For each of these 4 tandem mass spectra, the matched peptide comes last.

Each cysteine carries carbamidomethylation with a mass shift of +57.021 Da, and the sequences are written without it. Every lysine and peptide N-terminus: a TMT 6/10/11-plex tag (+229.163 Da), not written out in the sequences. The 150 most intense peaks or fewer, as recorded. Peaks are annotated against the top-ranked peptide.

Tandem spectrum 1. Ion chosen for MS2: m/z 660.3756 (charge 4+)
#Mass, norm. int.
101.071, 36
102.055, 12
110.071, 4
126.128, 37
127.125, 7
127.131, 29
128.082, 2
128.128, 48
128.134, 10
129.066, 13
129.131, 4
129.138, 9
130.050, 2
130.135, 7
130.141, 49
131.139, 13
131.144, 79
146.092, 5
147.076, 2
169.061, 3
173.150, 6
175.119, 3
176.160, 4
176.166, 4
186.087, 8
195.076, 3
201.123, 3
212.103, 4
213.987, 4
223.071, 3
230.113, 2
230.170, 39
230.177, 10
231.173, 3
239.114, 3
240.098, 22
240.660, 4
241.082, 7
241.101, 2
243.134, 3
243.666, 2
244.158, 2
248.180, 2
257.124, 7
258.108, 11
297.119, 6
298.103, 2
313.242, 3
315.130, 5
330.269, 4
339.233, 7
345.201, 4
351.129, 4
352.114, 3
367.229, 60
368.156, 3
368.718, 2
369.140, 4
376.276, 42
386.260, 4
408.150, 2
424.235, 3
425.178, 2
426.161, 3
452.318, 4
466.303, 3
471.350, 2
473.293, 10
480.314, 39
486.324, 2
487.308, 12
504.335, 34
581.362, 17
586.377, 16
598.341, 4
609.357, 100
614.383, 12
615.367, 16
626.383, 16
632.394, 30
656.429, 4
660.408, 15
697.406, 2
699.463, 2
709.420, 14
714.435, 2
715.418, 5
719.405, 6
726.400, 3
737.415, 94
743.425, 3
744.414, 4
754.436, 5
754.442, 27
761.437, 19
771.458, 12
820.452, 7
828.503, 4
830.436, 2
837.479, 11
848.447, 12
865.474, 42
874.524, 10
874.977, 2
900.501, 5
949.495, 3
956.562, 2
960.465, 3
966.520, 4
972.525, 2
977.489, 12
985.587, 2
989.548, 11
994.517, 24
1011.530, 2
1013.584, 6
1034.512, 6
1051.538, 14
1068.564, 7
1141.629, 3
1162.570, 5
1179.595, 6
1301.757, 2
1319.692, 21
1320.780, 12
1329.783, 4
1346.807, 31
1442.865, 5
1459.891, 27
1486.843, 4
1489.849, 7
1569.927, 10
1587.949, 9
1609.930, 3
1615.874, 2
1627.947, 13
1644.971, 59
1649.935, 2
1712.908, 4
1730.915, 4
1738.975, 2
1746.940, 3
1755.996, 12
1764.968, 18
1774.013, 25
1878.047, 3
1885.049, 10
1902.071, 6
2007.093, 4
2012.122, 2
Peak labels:
101.071 → immonium Q
102.055 → immonium E
110.071 → immonium H
126.128 → reporter
127.125 → reporter
127.131 → reporter
128.128 → reporter
128.134 → reporter
129.131 → reporter
129.138 → reporter
130.135 → reporter
130.141 → reporter
131.139 → reporter
131.144 → reporter
186.087 → internal GQ
230.113 → internal EQ-CO
230.170 → whole tag
231.173 → whole tag 13C
240.098 → internal EQ-H2O
240.660 → b2++
241.101 → internal EQ-H2O 13C
243.134 → internal LE
244.158 → y2-NH3++
257.124 → internal QQ
258.108 → internal EQ
297.119 → internal QEG-H2O
315.130 → internal QEG
339.233 → a1+
367.229 → b1+
376.276 → y1+
424.235 → b5-H2O++
452.318 → a2+
471.350 → internal LK
473.293 → internal KD
480.314 → b2+
486.324 → y2-H2O+
504.335 → y2+
581.362 → a3+
586.377 → internal LKD
609.357 → b3+
614.383 → y3-H2O+
615.367 → y3-NH3+
632.394 → y3+
656.429 → internal GQLK
699.463 → internal LKDL
709.420 → a4+
714.435 → internal QLKD
715.418 → internal KDLE
719.405 → b4-H2O+
737.415 → b4+
743.425 → y4-H2O+
744.414 → y4-NH3+
761.437 → y4+
837.479 → a5+
848.447 → b5-NH3+
865.474 → b5+
874.524 → y5+
966.520 → a6+
972.525 → y6-NH3+
977.489 → b6-NH3+
989.548 → y6+
994.517 → b6+
1034.512 → b7-NH3+
1051.538 → b7+
1162.570 → b8-NH3+
1179.595 → b8+
1329.783 → y7-NH3+
1346.807 → y7+
1442.865 → y8-NH3+
1459.891 → y8+
1569.927 → y9-H2O+
1587.949 → y9+
1627.947 → y10-NH3+
1644.971 → y10+
1649.935 → b10+
1755.996 → y11-H2O+
1764.968 → b11+
1774.013 → y11+
1878.047 → b12+
1885.049 → y12-NH3+
1902.071 → y12+
2007.093 → b13+
2012.122 → y13-H2O+
Interpretation: HLEQQEGQLKDLEQQK
Assignment confidence: 99%
Could also be: none

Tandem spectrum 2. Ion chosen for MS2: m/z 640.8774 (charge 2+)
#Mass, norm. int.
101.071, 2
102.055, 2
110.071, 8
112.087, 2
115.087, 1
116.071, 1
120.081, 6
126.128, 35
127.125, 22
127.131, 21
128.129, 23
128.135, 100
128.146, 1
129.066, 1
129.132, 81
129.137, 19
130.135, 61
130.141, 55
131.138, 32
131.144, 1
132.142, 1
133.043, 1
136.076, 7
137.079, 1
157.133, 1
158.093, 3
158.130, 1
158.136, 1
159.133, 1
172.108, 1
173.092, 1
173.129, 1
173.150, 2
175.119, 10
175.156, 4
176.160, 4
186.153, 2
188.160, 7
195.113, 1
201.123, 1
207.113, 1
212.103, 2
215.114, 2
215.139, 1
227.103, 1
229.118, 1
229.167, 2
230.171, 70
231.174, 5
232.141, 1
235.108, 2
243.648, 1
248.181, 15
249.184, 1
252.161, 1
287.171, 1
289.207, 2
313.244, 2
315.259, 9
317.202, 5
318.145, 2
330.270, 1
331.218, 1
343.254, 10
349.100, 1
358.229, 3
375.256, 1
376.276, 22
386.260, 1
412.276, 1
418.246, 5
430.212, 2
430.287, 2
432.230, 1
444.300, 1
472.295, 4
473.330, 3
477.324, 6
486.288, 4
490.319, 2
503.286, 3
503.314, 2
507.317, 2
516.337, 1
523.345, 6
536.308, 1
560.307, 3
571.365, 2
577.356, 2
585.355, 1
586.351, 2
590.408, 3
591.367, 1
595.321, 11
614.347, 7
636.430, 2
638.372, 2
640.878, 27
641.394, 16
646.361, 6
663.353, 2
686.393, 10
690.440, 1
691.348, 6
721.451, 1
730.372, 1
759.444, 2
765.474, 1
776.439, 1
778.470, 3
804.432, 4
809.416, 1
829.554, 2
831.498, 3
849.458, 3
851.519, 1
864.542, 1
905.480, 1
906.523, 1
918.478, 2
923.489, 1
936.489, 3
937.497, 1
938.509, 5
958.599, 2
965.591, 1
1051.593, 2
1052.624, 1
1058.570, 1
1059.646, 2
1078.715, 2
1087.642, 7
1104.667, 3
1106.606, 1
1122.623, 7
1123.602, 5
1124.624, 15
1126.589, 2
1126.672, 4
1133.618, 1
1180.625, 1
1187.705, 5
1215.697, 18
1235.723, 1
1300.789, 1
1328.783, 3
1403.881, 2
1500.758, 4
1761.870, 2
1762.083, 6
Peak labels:
126.128 → reporter
127.125 → reporter
127.131 → reporter
128.129 → reporter
128.135 → reporter
129.132 → reporter
129.137 → reporter
130.135 → reporter
130.141 → reporter
131.138 → reporter
131.144 → reporter
132.142 → reporter 13C
133.043 → immonium C(cam)
230.171 → whole tag
231.174 → whole tag 13C
315.259 → a1+
343.254 → b1+
376.276 → y1+
477.324 → y2+
503.286 → b2+
560.307 → b3+
590.408 → y3+
640.878 → precursor++
663.353 → a4+
691.348 → b4+
721.451 → y4+
776.439 → a5+
778.470 → y5+
804.432 → b5+
905.480 → b6+
938.509 → y6+
Interpretation: LCGMLTK
Assignment confidence: 98%
Could also be: none

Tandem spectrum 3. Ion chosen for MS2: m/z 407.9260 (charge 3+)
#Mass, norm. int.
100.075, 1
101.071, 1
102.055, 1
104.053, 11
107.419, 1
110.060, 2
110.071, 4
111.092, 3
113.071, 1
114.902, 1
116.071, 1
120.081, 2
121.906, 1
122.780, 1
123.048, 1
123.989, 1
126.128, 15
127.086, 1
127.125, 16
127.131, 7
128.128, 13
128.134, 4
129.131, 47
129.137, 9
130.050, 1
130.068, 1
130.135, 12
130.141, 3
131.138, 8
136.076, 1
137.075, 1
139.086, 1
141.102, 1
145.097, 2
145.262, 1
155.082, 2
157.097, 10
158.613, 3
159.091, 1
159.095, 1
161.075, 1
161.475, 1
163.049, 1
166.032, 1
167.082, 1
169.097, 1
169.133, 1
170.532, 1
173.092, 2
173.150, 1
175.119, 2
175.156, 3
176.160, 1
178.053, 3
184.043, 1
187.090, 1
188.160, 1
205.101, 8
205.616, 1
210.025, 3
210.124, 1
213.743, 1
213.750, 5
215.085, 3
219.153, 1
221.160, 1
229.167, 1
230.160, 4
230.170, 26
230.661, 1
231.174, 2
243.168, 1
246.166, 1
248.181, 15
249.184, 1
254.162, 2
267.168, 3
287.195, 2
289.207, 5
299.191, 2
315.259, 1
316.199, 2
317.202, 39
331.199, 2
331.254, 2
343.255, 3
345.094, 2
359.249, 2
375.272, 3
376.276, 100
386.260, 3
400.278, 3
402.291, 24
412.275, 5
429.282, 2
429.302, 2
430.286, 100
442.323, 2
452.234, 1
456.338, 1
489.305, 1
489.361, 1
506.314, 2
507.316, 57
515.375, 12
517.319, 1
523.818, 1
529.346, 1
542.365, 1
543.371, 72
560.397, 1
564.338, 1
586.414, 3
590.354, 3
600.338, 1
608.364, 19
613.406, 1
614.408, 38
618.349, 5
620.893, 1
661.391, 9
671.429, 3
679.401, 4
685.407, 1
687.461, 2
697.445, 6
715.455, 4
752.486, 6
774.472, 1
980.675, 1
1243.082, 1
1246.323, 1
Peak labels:
104.053 → immonium M
126.128 → reporter
127.125 → reporter
127.131 → reporter
128.128 → reporter
128.134 → reporter
129.131 → reporter
129.137 → reporter
130.135 → reporter
130.141 → reporter
131.138 → reporter
145.097 → internal AT-CO
155.082 → internal AT-H2O
173.092 → internal AT
230.170 → whole tag
231.174 → whole tag 13C
254.162 → y2++
289.207 → a1+
317.202 → b1+
331.199 → y4-H2O++
359.249 → y1-NH3+
376.276 → y1+
402.291 → a2+
412.275 → b2-H2O+
430.286 → b2+
489.305 → y2-H2O+
507.316 → y2+
515.375 → a3+
543.371 → b3+
586.414 → a4+
590.354 → y3-H2O+
608.364 → y3+
614.408 → b4+
661.391 → y4-H2O+
679.401 → y4+
687.461 → a5+
697.445 → b5-H2O+
715.455 → b5+
774.472 → y5-H2O+
Interpretation: SLLATMK
Assignment confidence: 99%
Could also be: none

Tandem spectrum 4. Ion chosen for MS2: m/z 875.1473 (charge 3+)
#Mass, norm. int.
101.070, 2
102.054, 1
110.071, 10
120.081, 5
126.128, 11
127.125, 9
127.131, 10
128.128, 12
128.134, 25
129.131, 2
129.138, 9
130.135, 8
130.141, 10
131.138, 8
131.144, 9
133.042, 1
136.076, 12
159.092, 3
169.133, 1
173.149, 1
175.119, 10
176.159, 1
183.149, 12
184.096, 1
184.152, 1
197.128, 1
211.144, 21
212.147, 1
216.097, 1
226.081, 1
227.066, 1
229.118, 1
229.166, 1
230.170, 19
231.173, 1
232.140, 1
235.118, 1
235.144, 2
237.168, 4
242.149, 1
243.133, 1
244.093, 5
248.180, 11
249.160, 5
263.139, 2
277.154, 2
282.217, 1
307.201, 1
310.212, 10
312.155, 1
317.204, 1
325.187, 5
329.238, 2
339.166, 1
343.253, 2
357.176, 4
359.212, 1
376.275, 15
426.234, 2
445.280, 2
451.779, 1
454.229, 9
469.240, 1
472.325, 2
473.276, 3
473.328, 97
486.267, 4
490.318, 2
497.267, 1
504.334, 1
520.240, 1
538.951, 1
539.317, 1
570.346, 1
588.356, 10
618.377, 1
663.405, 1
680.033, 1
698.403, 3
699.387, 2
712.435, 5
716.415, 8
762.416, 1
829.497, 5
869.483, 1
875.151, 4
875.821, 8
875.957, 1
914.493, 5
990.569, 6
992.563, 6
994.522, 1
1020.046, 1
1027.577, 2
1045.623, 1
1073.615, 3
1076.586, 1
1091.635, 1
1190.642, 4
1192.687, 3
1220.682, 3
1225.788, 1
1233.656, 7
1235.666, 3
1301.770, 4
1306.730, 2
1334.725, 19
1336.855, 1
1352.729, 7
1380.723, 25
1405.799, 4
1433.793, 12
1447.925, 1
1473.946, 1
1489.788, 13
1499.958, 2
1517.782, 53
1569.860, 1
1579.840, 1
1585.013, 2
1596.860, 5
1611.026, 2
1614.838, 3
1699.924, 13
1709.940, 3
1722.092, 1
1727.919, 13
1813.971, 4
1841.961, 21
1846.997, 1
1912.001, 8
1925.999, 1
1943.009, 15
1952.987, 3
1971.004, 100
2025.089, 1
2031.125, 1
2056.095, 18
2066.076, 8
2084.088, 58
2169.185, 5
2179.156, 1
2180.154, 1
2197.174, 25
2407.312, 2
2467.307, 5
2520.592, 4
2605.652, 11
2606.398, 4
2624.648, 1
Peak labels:
102.054 → immonium E
120.081 → immonium F
126.128 → reporter
127.125 → reporter
127.131 → reporter
128.128 → reporter
128.134 → reporter
129.131 → reporter
129.138 → reporter
130.135 → reporter
130.141 → reporter
131.138 → reporter
131.144 → reporter
136.076 → immonium Y
159.092 → immonium W
175.119 → y1+
230.170 → whole tag
231.173 → whole tag 13C
451.779 → b3++
469.240 → y4-NH3+
486.267 → y4+
712.435 → y6+
875.151 → precursor+++
914.493 → y8+
1027.577 → y9+
1045.623 → a5+
1073.615 → b5+
1190.642 → y10+
1192.687 → a6+
1220.682 → b6+
1306.730 → a7+
1334.725 → b7+
1405.799 → a8+
1433.793 → b8+
1579.840 → b9-NH3+
1596.860 → b9+
1709.940 → b10+
1912.001 → b12+
2025.089 → b13+
Interpretation: WKEGNFNVYLSDLIPVDR
Assignment confidence: 90%
Could also be: none

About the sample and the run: Origin (species): Homo sapiens. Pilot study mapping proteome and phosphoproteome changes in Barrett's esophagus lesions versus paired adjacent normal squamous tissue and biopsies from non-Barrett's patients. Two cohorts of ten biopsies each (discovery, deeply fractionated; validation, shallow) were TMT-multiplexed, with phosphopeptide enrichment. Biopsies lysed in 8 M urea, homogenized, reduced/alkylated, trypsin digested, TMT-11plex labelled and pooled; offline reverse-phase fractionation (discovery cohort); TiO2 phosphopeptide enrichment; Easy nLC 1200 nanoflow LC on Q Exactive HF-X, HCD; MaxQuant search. Digestion protease: trypsin. Acquisition was done on Q Exactive HF-X. Processing: isotope clusters collapsed and converted to charge 1; other peaks left as measured.